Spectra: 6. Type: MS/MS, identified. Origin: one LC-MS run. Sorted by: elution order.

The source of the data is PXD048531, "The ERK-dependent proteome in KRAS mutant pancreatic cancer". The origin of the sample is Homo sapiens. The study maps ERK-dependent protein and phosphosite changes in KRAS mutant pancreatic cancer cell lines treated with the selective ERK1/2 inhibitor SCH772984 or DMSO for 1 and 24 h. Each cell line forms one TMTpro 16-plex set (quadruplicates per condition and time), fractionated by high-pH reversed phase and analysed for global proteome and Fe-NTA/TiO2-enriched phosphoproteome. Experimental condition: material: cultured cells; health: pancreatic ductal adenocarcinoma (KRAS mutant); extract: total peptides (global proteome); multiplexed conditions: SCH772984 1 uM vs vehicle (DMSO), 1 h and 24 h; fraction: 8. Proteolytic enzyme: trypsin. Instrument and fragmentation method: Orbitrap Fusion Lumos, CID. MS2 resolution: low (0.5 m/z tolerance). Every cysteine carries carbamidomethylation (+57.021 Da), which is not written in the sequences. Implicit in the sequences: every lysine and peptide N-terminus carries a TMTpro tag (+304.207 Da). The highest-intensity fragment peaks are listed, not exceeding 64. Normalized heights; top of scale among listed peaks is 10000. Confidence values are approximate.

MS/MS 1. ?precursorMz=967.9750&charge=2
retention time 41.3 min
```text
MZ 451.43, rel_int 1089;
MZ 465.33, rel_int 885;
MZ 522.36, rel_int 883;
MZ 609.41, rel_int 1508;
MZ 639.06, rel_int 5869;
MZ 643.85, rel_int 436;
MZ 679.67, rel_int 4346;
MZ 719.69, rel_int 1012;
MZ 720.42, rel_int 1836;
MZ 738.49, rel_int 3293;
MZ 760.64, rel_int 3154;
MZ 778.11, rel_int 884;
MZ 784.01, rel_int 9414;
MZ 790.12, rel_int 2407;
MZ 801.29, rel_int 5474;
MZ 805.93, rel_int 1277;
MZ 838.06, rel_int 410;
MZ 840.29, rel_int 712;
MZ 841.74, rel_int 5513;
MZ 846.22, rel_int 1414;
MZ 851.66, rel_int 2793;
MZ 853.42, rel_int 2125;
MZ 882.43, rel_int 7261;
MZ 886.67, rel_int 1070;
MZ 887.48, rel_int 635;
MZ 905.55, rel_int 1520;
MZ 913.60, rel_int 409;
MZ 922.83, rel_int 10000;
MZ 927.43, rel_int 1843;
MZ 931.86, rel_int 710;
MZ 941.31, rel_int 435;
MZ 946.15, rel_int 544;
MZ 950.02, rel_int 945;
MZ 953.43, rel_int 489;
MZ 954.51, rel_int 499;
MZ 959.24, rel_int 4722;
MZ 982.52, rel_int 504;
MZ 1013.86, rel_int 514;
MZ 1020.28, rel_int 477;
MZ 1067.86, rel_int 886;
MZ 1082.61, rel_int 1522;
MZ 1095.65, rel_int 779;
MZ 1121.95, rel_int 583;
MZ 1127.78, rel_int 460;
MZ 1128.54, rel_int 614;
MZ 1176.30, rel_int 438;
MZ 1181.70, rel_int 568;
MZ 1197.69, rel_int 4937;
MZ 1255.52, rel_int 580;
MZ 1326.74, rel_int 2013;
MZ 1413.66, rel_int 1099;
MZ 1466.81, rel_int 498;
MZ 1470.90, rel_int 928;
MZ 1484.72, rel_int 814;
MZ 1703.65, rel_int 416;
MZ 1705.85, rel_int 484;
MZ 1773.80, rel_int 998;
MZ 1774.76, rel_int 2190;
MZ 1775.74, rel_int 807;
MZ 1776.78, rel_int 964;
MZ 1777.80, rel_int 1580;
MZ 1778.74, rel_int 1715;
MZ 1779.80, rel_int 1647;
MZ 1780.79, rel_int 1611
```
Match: CTNCLEDESAK - very strong, 99%
Mods: only the fixed ones; Neutral mass: 1933.935 Da
Assignments: 451.43 -> y(1), 465.33 -> b(1), 522.36 -> y(2), 609.41 -> y(3), 720.42 -> y(4)-H2O, 738.49 -> y(4), 840.29 -> b(4), 853.42 -> y(5), 953.43 -> b(5), 959.24 -> precursor-H2O++, 982.52 -> y(6), 1082.61 -> b(6), 1095.65 -> y(7), 1197.69 -> b(7), 1255.52 -> y(8), 1326.74 -> b(8), 1413.66 -> b(9), 1466.81 -> b(10)-H2O, 1470.90 -> y(10), 1484.72 -> b(10)

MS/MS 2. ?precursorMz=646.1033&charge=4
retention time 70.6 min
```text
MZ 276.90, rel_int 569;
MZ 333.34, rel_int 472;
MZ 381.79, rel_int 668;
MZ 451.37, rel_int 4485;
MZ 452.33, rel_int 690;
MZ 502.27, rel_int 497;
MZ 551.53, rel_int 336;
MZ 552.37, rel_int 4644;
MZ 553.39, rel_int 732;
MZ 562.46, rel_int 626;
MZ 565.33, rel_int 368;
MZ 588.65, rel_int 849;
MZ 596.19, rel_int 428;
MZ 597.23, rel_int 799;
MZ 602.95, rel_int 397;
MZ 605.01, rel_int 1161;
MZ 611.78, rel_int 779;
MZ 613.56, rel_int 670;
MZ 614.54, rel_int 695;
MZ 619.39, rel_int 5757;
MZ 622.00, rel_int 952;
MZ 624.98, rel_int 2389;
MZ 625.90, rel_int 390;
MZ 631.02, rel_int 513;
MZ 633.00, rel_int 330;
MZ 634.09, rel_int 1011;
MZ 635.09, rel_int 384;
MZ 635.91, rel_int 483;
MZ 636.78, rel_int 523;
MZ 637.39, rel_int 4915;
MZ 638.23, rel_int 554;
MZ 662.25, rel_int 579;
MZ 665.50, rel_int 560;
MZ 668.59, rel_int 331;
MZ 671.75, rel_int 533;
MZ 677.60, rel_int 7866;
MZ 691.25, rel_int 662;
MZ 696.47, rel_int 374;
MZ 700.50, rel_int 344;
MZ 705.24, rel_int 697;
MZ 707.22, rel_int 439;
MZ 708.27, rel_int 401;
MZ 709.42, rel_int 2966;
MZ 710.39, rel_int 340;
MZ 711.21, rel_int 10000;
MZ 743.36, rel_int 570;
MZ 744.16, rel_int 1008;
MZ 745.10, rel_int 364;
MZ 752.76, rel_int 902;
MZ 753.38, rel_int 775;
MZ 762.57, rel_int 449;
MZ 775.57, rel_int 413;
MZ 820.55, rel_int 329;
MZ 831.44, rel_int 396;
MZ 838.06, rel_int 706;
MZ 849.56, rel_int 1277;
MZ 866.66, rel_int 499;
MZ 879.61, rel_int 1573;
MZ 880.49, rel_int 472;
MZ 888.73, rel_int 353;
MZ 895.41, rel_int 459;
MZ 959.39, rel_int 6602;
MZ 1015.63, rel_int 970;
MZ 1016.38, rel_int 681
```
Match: FIGSPPGYVGHEEGGQLTK - very strong, 99%
Mods: only the fixed ones; Neutral mass: 2580.384 Da
Assignments: 451.37 -> y(1), 552.37 -> y(2), 553.39 -> y(2) isotope, 565.33 -> b(2), 624.98 -> y(15)+++, 665.50 -> y(3), 709.42 -> b(4), 710.39 -> b(4) isotope, 838.06 -> b(13)++, 879.61 -> y(14)-H2O++, 959.39 -> b(16)++, 1015.63 -> b(17)++

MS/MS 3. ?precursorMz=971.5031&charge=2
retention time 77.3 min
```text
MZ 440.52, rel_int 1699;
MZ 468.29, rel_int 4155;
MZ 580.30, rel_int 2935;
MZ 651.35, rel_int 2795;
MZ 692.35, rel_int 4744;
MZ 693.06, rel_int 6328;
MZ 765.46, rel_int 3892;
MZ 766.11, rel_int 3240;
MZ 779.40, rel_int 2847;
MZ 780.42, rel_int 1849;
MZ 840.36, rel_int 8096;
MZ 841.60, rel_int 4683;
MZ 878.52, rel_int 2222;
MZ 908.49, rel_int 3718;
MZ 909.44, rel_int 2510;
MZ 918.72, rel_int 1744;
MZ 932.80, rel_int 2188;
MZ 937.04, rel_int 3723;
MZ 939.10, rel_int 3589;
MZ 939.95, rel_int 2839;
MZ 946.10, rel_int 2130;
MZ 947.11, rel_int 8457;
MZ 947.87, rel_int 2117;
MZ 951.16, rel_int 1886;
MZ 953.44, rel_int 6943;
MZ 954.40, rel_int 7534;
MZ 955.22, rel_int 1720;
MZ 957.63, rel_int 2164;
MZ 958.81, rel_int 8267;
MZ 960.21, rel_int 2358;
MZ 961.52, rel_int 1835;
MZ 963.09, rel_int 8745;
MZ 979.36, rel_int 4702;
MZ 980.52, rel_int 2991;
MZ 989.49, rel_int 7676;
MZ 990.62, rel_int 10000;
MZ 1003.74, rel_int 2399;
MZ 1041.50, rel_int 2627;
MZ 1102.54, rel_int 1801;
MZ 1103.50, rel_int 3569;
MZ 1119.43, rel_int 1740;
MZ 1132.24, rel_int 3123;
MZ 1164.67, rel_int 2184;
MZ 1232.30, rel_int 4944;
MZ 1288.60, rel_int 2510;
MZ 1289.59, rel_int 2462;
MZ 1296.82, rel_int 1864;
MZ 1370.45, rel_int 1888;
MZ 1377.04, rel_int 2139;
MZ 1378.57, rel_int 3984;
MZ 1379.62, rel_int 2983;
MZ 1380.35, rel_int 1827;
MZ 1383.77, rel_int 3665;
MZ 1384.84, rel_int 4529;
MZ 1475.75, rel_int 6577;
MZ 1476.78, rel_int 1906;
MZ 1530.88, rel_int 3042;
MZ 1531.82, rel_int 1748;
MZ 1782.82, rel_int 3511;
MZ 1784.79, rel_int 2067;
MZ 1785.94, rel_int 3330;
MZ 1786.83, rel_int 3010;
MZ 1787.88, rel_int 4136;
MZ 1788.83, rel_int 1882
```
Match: YWGEIPISSSQTNR - strong, 90%
Mods: only the fixed ones; Neutral mass: 1940.992 Da
Assignments: 468.29 -> b(1), 692.35 -> y(6), 779.40 -> y(7), 780.42 -> y(7) isotope, 840.36 -> b(4), 953.44 -> b(5), 989.49 -> y(9), 1102.54 -> y(10), 1288.60 -> y(12), 1289.59 -> y(12) isotope

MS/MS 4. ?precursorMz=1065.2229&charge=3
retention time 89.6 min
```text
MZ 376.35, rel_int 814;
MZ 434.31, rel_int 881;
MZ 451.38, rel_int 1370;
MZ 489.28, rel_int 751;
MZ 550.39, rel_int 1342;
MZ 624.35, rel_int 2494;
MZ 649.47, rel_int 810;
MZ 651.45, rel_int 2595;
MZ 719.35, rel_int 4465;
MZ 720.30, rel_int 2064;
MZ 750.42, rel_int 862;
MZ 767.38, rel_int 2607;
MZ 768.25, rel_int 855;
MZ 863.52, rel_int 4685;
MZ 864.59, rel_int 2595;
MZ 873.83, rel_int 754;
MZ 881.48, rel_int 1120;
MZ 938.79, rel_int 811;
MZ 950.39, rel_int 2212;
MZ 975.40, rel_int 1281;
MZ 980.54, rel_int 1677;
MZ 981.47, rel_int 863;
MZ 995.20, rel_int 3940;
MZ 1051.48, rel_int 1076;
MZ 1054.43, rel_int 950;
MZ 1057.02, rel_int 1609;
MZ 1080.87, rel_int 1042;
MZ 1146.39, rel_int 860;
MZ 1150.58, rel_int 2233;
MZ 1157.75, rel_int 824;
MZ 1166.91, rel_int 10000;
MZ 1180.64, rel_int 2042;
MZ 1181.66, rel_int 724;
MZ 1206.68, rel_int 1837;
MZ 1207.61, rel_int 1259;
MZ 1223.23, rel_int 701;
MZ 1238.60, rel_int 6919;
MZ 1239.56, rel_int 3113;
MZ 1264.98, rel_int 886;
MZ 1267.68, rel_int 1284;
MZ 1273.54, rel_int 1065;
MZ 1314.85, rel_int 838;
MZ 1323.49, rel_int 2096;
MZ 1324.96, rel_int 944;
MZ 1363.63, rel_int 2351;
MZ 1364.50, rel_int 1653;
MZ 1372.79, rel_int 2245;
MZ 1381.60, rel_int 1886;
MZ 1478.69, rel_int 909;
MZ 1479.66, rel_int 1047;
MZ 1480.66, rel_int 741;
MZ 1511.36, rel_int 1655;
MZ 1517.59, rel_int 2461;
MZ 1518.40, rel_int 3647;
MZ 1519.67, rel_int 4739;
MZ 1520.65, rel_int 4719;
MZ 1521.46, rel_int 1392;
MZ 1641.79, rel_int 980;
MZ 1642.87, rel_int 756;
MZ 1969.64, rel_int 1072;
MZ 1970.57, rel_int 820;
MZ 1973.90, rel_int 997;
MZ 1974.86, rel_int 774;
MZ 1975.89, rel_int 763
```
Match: EIGDGEEGSGQRPEEIPMDLTVVK - very strong, 99%
Mods: only the fixed ones; Neutral mass: 3192.647 Da
Assignments: 434.31 -> b(1) or y(1)-NH3, 451.38 -> y(1), 550.39 -> y(2), 649.47 -> y(3), 719.35 -> b(4), 720.30 -> b(4) isotope, 750.42 -> y(4), 863.52 -> y(5), 864.59 -> y(5) isotope, 873.83 -> b(14)++, 980.54 -> y(14)++, 1080.87 -> y(17)++, 1206.68 -> y(8), 1207.61 -> y(8) isotope, 1238.60 -> y(20)++, 1273.54 -> b(21)++, 1363.63 -> b(11), 1364.50 -> b(11) isotope, 1519.67 -> b(12), 1520.65 -> b(12) isotope

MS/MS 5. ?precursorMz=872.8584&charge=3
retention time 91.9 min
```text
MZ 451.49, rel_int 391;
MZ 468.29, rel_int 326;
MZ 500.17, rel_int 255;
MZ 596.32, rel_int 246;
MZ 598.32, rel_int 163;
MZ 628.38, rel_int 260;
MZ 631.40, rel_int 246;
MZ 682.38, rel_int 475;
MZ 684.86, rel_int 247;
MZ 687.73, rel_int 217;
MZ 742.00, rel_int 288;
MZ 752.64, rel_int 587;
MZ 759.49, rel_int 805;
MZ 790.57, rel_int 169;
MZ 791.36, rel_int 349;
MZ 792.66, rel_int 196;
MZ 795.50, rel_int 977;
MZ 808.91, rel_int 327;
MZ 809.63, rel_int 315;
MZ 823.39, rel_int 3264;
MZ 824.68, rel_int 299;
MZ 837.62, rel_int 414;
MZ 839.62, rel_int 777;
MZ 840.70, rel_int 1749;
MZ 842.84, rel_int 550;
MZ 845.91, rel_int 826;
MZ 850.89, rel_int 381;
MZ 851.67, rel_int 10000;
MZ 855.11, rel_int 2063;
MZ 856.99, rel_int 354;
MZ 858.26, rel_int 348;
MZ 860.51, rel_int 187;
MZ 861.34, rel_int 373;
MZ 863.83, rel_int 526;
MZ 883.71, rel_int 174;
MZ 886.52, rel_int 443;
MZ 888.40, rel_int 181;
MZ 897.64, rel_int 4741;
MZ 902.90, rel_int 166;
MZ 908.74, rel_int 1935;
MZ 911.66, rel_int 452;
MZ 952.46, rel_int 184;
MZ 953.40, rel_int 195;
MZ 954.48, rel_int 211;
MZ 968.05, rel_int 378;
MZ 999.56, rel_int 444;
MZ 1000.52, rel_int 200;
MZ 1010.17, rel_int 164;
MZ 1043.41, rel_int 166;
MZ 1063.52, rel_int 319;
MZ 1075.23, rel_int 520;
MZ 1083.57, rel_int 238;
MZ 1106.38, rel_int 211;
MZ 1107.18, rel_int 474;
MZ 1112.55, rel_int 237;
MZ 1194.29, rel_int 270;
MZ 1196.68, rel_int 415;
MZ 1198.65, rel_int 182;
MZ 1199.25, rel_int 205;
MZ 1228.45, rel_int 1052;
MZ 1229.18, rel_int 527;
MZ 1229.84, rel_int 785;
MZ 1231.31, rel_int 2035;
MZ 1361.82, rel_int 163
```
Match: YTIIIPENLKPQM[Oxidation]K - very strong, 99%
Mods: oxidation on M13; Neutral mass: 2615.553 Da
Assignments: 451.49 -> y(1), 468.29 -> b(1), 628.38 -> y(5)++, 682.38 -> b(3), 742.00 -> y(7)++, 795.50 -> b(4), 823.39 -> y(4), 845.91 -> y(9)-H2O++, 855.11 -> y(9)++, 897.64 -> b(10)++, 908.74 -> b(5), 911.66 -> y(10)++, 968.05 -> y(11)++, 1083.57 -> b(13)++, 1361.82 -> b(9)

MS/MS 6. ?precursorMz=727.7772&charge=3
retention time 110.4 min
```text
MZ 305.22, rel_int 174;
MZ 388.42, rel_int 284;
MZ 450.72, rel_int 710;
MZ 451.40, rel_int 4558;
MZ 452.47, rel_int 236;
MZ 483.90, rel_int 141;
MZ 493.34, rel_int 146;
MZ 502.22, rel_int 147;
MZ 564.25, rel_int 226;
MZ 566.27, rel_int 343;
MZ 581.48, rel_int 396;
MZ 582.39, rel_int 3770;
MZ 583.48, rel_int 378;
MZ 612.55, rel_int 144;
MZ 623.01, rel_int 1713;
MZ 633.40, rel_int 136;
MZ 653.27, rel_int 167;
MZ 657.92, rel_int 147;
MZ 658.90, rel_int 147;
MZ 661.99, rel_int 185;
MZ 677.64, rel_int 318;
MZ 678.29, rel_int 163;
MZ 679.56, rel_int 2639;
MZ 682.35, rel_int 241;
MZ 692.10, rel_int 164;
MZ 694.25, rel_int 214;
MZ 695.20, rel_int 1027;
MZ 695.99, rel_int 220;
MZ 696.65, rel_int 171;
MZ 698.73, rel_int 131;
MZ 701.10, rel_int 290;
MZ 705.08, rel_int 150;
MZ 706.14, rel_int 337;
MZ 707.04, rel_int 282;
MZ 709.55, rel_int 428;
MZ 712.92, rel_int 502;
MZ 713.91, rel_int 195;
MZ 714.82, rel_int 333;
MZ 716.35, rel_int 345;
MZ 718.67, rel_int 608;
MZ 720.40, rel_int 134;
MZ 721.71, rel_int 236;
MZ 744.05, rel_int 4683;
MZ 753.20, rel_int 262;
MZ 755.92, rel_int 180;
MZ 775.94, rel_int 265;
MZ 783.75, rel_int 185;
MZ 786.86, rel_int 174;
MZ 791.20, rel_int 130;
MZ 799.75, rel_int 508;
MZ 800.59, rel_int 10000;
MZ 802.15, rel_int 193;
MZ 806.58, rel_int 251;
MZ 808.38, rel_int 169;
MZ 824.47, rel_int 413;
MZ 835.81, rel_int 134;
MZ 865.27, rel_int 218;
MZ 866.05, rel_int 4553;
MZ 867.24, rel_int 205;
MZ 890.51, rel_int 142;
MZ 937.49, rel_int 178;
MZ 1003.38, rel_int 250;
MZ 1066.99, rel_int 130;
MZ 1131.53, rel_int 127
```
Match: VNLTGTIQLLEIMK - very strong, 99%
Mods: only the fixed ones; Neutral mass: 2180.310 Da
Assignments: 451.40 -> y(1), 452.47 -> y(1) isotope, 566.27 -> b(8)++, 582.39 -> y(2), 583.48 -> y(2) isotope, 623.01 -> b(9)++, 679.56 -> b(10)++, 695.20 -> y(3), 744.05 -> b(11)++, 775.94 -> y(11)++, 800.59 -> b(12)++, 806.58 -> y(4)-H2O, 824.47 -> y(4), 866.05 -> b(13)++